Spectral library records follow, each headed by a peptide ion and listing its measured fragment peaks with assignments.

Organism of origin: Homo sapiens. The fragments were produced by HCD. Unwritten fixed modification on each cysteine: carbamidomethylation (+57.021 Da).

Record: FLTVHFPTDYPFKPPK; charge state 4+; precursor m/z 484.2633
183.0553 45
183.1135 4
183.1492 27
185.1647 9
187.1444 4
199.1798 7
201.1240 14
204.1346 7
211.1444 18
213.1226 4
213.1602 4
215.1390 3
217.1338 12
226.1549 4 y2-H2O
233.1646 83 a2
235.1195 4
244.1663 18 y2
245.1288 12
249.1233 3
253.1292 10
257.1396 8
261.1230 4
261.1594 23 b2
266.1509 8
268.1425 7
268.1660 9
272.1714 3
285.1345 24
296.1391 19
299.6711 4 b5^2
304.1647 27
314.1351 11 int PTD
319.1093 4
320.1695 4 int TVH-H2O
323.2076 16 y3-H2O
338.1815 34 int TVH
341.2184 100 y3
348.2149 18
357.2201 44 y6^2
369.7176 4
373.2223 10 int PFK
373.5615 24
384.2037 4 int VHF
394.2208 8
397.2115 9 y10^3
399.6914 8
401.2169 4
421.2433 9
438.7511 16 y7^2
454.7687 14
456.2292 7
469.3126 14 y4
477.1983 4 int PTDY
491.9223 14 y12^3
495.7903 8
511.3141 13
530.7989 14
535.2928 4
545.3221 3
550.8368 3
552.9546 4
554.3264 11
558.6269 13 y14^3
558.9661 16 y14^3 M+1
559.8368 60
568.3215 12
570.3450 3
571.3511 4
580.3246 7 b5-H2O
585.3613 4
586.3138 9 y10-H2O^2
590.8319 20
591.8228 11
595.3138 27 y10^2
598.2595 11
598.3349 16 b5
602.3388 9
616.3805 40 y5
625.3151 3
668.8564 11 y11^2
697.3281 3
713.4343 79 y6
737.3774 8 y12^2
738.4264 28
756.4647 14
761.3265 3
798.3774 34
849.4095 7
851.5045 8
876.4937 10 y7
891.5087 4
908.5301 35
911.4605 14
915.5423 7
961.4376 13
991.5416 4
1021.6136 12
1074.5266 6
1092.5619 3 y9
1189.6151 8 y10
Est. probability: 0.99

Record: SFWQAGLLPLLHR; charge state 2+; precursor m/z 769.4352
183.1491 18 int LP-CO
187.0711 3
187.0870 4
197.1282 4
199.1810 4
201.1230 7
204.1132 8
207.1124 13 a2
211.1440 10 int LP
215.1395 5
217.1330 4
227.1017 8
235.1074 9 b2
242.1134 3
242.1493 4 int AGL
268.1655 4
282.1811 7
288.2017 8
298.1158 15
312.1779 11 y2
315.1449 30 int WQ
344.1928 3
353.1809 4
421.1879 11 b3
425.2614 7 y3
438.2113 4
459.2695 13
472.7715 4
536.2852 3
540.8311 9
545.3082 16
549.2479 11 b4
550.3425 4
550.8373 4 y10-NH3^2
558.3345 10
559.3477 4 y10^2
568.2066 4
603.2590 4 b5-NH3
620.2827 12 b5
634.8702 3
635.3998 82 y5
643.8706 4 y11-NH3^2
649.3065 4
652.3753 8 y11^2
652.8900 4
659.2914 3 b6-H2O
671.4196 3
674.3893 8
689.3888 3
704.3547 4
728.4403 30
738.3860 8
748.4819 42 y6
760.4270 3 p-H2O^2
771.3950 3
771.9552 3
772.4707 4
773.4511 10
790.3905 4 b7
791.3845 4
796.4067 3
799.4875 19
812.4156 4
825.4089 8
832.4512 4
839.4004 3
845.4095 3
859.9201 12
861.5658 15 y7
868.9168 7
869.4324 8
870.5156 19
871.5064 9
872.5289 19
873.5140 9
903.4654 8 b8
918.4149 4
918.5887 100 y8
920.9823 3
921.4284 3
929.5292 9
963.4673 3
980.4957 3
989.6235 95 y9
1009.4908 4
1037.4895 4
1071.5807 3
1075.5485 6
1080.6577 30
1100.6499 12 y10-NH3
1117.6874 39 y10
1137.5465 3
1138.5549 4
1150.5654 4
1200.5657 3
1225.6241 3
1226.6752 11 b11
1227.7097 5
1270.6381 7
1303.7520 8 y11
Est. probability: 0.99

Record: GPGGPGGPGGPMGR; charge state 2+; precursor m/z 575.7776
184.1080 2 a3
185.1653 1
194.0919 5 b3-H2O
212.1028 18 b3
216.0983 1
224.1023 3
225.0974 1
232.1404 9 y2
239.1131 3
241.1294 10 a4
251.1134 3 b4-H2O
269.1244 41 b4
281.1242 1
308.1347 1
326.1456 8
326.1790 1
328.3865 1
336.1687 8 y7^2
338.1442 1
364.6808 6 y8^2
366.1792 9 b5
367.7025 1
378.1762 2
383.1637 3
387.1988 1
390.7047 2
395.2005 1 a6
405.1866 6 b6-H2O
423.1967 18 b6
423.2430 1
432.7132 1
440.1931 1 int PGGPM
441.7162 77 y10^2
442.2751 2
444.1965 1
445.7184 1
452.2268 2 a7
452.7094 2
460.2341 14 y4
461.2222 6
462.2090 17 b7-H2O
470.2267 27 y11^2
474.2310 2
476.2611 1
480.2189 12 b7
489.7305 1
494.2705 5
497.2315 1
498.7350 5 y12^2
504.2394 2
504.5746 1
517.2571 10 y5
532.2437 1
532.5988 1
547.2636 30 y13^2
552.2626 1
558.2559 45
565.3070 1
566.3024 2
566.7692 23 p-H2O^2
578.7879 4
607.8253 2
611.2985 5
616.2786 2 b9-H2O
634.2905 4 b9
642.8103 1
651.3077 1
653.3283 2
658.8402 2
662.3777 4
669.3197 1
671.3287 89 y7
673.3088 2 b10-H2O
679.3542 1
694.3273 1
694.8331 2
706.8724 2
728.3505 42 y8
750.3564 2
756.3741 1
771.8807 2
785.2324 2
785.3715 44 y9
799.4384 1
800.4401 4
807.4186 3
822.3785 1
824.4349 7
825.4368 11
850.3876 2
852.3848 4
882.4240 100 y10
901.3928 2 b12-H2O
919.4081 2 b12
939.4464 18 y11
996.4665 67 y12
1045.5229 1
1046.5352 1
Est. probability: 0.99